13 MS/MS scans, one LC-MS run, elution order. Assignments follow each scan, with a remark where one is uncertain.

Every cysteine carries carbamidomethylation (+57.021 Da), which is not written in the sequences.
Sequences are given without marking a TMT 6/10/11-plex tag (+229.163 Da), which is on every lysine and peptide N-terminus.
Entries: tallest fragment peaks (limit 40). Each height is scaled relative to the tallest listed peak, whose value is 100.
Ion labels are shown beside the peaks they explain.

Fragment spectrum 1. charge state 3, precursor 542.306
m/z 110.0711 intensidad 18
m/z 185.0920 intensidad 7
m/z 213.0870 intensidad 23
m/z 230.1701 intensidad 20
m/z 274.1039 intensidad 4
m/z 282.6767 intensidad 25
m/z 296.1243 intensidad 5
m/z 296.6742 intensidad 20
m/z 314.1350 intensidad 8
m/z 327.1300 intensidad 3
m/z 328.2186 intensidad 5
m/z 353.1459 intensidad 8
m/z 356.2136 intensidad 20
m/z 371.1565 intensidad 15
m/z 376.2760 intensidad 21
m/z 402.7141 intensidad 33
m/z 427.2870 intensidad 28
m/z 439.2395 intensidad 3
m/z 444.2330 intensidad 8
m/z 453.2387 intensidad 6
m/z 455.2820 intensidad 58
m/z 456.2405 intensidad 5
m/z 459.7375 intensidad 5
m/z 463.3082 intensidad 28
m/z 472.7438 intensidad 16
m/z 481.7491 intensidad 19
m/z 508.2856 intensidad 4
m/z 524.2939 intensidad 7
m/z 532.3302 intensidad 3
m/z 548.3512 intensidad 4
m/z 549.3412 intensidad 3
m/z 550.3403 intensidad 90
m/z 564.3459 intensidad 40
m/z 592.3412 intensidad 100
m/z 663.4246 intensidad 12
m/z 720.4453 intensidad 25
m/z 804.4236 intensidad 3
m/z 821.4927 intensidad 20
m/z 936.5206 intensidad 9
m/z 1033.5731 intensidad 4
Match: no peptide assigned

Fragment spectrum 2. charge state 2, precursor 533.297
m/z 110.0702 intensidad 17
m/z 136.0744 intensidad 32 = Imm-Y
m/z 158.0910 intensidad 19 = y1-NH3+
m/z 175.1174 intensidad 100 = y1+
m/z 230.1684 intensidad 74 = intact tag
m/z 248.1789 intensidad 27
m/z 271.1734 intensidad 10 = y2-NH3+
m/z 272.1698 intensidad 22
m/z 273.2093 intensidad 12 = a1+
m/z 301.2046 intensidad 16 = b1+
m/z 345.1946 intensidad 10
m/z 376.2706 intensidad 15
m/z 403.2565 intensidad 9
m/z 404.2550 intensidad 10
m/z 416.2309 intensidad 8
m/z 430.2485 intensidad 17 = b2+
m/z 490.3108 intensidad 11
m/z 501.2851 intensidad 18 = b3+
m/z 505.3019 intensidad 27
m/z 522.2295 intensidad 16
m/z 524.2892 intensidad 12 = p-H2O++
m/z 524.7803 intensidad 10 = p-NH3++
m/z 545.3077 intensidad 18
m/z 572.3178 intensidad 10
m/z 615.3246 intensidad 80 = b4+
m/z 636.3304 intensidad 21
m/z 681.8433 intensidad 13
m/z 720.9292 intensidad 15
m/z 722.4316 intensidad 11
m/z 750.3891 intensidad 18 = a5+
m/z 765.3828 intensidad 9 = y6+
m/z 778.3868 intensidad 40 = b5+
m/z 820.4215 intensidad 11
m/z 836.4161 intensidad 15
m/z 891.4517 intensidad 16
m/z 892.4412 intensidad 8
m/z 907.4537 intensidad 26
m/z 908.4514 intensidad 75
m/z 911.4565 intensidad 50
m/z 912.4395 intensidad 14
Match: AEANYLR (probable)
Calculated mass: 1064.5817 Da

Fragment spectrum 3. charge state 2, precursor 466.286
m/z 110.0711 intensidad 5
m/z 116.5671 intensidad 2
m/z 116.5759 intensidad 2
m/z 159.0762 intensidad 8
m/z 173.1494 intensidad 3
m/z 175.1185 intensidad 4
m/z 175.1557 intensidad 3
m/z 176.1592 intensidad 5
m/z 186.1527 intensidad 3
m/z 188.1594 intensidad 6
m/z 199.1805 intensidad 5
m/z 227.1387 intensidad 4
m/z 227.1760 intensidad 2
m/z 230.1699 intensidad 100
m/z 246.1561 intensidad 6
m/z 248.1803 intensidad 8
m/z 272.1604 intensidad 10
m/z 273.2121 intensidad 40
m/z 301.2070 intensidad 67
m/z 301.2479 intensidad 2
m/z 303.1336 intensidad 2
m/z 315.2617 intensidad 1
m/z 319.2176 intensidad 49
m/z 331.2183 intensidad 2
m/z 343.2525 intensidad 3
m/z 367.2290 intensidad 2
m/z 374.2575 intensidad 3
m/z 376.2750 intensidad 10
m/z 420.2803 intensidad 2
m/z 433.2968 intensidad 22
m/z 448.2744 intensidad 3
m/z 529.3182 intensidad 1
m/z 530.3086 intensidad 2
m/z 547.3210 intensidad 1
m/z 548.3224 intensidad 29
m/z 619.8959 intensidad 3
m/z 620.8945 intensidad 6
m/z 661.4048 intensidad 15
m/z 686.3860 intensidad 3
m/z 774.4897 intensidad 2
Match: unassigned

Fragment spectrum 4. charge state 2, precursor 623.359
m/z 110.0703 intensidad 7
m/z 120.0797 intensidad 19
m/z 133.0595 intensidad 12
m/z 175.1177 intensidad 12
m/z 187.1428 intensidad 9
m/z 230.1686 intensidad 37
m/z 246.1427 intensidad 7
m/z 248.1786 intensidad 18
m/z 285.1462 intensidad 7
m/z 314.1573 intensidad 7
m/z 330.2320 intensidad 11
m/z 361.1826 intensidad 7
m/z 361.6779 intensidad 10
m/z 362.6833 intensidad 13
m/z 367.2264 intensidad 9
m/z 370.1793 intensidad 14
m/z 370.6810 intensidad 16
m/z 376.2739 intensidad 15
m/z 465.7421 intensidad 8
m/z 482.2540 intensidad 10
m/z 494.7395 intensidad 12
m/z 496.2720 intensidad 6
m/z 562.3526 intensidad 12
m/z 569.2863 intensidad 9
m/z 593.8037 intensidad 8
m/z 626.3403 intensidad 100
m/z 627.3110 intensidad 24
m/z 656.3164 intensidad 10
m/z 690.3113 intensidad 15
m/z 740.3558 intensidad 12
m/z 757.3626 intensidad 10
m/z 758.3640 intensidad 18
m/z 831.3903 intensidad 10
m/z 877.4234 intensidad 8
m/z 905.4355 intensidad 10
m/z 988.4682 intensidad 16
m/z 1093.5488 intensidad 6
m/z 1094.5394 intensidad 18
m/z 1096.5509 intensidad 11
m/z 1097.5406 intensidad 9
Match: unknown

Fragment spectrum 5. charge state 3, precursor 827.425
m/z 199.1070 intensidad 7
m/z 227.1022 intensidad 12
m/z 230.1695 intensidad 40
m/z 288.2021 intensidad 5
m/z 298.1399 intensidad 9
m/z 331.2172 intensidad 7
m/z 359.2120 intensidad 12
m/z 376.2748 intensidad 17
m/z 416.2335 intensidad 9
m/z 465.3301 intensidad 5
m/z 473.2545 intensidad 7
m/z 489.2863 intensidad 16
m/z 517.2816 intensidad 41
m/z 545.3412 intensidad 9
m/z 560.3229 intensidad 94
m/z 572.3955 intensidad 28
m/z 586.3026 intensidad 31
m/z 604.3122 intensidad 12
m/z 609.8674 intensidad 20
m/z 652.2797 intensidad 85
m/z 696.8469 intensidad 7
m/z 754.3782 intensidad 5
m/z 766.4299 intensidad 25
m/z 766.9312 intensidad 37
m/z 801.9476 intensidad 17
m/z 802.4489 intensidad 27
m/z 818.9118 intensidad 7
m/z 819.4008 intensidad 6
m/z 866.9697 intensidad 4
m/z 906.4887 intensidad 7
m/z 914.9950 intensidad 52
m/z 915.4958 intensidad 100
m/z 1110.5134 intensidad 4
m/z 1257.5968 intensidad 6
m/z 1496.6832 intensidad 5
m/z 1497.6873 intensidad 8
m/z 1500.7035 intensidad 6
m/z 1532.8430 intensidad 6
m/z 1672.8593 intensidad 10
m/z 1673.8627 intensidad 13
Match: unassigned

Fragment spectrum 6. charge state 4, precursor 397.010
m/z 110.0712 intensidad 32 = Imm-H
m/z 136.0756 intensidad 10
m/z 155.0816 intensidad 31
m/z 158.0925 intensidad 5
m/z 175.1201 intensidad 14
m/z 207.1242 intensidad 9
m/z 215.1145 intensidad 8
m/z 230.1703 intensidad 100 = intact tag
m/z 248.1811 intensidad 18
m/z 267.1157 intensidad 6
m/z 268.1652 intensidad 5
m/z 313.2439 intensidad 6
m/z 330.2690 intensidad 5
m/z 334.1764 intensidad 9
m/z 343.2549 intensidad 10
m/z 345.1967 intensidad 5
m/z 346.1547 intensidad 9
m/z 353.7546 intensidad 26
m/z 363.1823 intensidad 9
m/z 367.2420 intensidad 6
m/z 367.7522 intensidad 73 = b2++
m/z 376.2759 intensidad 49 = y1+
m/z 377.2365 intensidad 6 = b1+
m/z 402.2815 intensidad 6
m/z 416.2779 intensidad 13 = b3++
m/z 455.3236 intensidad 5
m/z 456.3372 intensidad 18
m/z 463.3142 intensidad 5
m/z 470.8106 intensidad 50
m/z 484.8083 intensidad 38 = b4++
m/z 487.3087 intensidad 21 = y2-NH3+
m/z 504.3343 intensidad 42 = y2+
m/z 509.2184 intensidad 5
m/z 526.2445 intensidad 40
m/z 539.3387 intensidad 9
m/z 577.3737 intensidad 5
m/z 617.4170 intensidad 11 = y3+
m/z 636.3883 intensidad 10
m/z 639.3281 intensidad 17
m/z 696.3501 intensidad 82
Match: FKPHLQK (probable)
Calculated mass: 1584.0120 Da

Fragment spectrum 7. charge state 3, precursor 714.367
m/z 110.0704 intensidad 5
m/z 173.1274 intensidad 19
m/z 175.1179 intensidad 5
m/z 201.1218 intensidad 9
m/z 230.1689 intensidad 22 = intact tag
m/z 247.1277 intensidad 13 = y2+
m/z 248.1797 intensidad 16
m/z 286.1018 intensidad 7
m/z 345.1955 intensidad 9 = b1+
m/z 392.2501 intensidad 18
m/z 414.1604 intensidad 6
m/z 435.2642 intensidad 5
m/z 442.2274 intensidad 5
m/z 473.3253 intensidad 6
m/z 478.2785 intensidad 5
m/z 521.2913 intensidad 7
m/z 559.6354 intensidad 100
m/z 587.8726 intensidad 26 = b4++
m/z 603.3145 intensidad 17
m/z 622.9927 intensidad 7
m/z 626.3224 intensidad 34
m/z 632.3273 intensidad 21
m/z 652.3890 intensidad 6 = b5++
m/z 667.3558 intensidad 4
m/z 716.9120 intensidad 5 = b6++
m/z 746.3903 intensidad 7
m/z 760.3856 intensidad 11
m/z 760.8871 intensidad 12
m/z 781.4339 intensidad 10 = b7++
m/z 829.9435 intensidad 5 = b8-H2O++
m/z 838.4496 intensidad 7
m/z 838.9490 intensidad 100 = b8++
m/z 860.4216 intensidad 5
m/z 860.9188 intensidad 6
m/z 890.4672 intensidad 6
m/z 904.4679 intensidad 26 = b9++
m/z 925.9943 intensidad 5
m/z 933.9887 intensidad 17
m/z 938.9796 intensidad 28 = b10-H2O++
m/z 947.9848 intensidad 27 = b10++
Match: DKKDEEEDMSLD (probable)
Calculated mass: 2140.0814 Da

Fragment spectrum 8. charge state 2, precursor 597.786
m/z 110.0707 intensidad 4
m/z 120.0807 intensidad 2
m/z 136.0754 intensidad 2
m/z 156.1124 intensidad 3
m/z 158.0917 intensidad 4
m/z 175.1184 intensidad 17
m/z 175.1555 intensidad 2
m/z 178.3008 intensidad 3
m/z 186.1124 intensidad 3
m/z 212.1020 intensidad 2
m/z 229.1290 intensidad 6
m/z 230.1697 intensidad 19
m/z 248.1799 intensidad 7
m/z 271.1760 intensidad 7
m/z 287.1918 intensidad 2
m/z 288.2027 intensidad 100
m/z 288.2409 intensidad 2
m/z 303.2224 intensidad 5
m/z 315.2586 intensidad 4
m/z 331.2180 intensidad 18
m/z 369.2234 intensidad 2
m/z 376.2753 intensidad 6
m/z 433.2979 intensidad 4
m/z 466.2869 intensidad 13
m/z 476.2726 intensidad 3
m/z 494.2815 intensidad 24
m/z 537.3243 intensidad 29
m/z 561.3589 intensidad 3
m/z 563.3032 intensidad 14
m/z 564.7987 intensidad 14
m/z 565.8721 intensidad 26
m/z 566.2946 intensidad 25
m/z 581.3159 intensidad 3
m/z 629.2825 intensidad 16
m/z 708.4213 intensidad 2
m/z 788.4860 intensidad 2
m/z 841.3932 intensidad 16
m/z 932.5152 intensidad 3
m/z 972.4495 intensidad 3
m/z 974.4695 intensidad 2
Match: no confident match

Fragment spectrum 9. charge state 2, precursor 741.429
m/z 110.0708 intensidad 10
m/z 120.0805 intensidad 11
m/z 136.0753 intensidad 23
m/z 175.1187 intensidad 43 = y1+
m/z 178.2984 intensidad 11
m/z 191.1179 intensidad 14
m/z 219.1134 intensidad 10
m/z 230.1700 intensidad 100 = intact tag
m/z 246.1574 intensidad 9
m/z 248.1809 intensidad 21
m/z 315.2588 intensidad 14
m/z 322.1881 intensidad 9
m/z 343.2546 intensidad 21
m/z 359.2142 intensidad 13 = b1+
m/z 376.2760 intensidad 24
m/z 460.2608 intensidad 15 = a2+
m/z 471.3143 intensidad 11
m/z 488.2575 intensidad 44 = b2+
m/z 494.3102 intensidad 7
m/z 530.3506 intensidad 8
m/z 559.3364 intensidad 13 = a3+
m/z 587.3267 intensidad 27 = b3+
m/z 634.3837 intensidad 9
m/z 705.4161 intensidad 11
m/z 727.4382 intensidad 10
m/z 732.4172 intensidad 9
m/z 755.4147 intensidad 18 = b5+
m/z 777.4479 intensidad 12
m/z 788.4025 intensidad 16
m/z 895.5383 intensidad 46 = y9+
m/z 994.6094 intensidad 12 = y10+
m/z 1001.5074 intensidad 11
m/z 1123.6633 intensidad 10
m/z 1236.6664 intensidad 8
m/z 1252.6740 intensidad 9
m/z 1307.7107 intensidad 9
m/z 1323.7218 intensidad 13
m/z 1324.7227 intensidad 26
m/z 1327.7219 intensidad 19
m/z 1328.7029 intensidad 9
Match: EEVPAPTAGLLR (probable)
Calculated mass: 1480.8452 Da

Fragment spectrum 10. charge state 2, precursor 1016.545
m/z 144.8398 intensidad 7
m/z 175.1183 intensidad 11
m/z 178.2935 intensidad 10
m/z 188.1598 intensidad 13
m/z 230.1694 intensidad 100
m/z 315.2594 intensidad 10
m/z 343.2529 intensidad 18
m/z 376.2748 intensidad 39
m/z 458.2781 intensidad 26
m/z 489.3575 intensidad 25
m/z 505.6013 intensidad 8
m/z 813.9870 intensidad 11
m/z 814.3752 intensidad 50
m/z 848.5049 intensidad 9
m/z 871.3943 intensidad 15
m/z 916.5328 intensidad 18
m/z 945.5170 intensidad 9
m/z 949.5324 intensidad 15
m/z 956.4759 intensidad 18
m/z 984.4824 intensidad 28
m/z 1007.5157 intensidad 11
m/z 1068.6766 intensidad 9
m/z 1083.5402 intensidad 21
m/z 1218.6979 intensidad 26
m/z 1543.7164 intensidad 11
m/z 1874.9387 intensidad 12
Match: no reliable match

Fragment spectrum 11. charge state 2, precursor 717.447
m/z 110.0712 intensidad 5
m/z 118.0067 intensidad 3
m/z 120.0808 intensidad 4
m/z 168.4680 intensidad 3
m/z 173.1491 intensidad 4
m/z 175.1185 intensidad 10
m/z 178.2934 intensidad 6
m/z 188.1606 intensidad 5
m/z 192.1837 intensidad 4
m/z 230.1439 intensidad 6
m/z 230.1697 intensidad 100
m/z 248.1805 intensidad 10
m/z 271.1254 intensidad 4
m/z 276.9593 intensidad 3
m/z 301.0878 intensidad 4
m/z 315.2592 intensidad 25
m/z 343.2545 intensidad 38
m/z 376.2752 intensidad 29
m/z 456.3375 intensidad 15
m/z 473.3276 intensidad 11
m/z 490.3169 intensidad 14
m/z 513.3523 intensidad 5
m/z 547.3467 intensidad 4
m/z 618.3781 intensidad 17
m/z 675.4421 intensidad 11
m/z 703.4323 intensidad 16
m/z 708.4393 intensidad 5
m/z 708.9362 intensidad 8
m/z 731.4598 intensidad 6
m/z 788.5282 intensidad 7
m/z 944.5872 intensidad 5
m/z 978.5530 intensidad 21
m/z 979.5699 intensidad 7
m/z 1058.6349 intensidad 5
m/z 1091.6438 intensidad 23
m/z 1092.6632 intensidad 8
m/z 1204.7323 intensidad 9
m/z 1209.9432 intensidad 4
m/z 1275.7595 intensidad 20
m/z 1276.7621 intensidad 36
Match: not identified

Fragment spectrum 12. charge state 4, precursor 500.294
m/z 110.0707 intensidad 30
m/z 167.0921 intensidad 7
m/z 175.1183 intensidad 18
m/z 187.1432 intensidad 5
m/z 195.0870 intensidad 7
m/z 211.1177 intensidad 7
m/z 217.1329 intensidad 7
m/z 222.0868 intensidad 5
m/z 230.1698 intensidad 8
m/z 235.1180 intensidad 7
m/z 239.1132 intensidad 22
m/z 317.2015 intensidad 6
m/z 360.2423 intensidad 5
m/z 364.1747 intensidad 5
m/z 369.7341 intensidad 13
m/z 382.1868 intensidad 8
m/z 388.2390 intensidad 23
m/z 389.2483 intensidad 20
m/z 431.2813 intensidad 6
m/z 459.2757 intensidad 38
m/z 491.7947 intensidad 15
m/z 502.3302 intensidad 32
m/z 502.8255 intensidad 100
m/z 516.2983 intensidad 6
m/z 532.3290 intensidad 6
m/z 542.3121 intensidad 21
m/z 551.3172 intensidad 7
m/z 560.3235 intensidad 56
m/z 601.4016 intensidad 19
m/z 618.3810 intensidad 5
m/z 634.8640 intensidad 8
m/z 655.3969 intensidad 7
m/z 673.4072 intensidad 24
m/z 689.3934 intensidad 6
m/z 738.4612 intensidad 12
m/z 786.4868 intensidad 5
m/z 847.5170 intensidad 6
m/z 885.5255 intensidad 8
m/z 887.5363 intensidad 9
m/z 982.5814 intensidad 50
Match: unknown

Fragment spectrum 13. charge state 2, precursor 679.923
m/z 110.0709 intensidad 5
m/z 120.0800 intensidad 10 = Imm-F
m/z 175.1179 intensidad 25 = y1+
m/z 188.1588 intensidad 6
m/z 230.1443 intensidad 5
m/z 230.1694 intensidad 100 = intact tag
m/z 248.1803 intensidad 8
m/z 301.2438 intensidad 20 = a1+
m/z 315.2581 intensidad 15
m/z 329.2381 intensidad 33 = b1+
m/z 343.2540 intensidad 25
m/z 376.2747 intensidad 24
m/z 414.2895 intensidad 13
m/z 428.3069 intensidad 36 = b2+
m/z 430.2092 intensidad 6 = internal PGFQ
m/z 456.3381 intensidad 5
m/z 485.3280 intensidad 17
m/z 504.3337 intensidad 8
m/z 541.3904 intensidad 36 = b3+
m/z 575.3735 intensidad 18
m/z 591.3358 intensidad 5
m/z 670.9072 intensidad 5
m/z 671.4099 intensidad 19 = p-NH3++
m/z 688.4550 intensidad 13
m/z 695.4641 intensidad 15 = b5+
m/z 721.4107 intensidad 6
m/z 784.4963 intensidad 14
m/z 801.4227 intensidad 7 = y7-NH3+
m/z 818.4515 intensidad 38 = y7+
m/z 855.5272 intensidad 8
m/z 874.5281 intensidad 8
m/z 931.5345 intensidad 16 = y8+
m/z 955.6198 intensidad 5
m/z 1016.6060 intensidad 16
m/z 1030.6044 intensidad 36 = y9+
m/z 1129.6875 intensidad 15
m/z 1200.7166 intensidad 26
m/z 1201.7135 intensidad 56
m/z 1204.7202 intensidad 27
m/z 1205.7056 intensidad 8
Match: VVLPGFQTLR (likely)

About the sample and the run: Species in the dataset: Homo sapiens and Mus musculus. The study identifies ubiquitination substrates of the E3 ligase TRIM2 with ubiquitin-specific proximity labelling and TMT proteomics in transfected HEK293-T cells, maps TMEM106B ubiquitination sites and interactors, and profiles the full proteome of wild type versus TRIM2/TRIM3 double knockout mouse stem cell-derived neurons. Sample details: method: TMT isobaric labelling, high pH reversed-phase fractionation, nanoLC-MS/MS DDA; fraction: fraction 7. enzyme=trypsin. Peptide fragmentation: HCD.